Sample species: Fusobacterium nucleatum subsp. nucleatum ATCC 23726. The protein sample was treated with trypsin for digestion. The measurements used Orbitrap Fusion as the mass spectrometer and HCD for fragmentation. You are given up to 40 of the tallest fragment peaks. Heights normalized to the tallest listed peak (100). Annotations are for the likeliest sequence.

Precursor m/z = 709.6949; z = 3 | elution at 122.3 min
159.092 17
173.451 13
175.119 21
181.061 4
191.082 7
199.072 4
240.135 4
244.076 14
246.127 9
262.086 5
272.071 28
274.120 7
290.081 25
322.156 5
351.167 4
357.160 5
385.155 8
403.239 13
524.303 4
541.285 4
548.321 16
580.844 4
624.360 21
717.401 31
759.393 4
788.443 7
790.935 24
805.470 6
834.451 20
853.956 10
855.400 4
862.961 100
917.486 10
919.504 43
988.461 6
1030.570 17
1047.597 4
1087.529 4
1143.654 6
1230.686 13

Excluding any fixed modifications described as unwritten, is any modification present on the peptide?
Yes: carbamidomethylation on C2.

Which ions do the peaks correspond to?
y1 +R 175.119, y4 +PYI 548.321, y6 +TR 805.470, y6(2+) 403.239, y8 +LE 1047.597, y8(2+) 524.303, y9(2+) +I 580.844, y10(2+) +S 624.360, y11(2+) +W 717.401, y12(2+) +F 790.935, y13(2+) +S 834.451, y14(2+) +G 862.961, y15(2+) +I 919.504, b2 +EC[Carbamidomethyl] 290.081, y6-NH3 788.443, y7-NH3 917.486, y8-NH3 1030.570, y9-NH3 1143.654, y10-NH3 1230.686, y14-H2O(2+) 853.956, b2-H2O 272.071, b3-H2O 385.155, a2 262.086, internal-WS 274.120, W immonium 159.092

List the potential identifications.
EC[Carbamidomethyl]IGSFWSILETRPYIR
Probability correct: 99%
Competing matches: -

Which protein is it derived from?
Tetratricopeptide repeat protein (HMPREF0397_0379, D5RAZ4), residues 129 to 145.

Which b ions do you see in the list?
b2.

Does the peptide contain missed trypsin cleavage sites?
No missed sites.

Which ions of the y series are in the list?
y1, y4, y6, y8, y9, y10, y11, y12, y13, y14 and y15.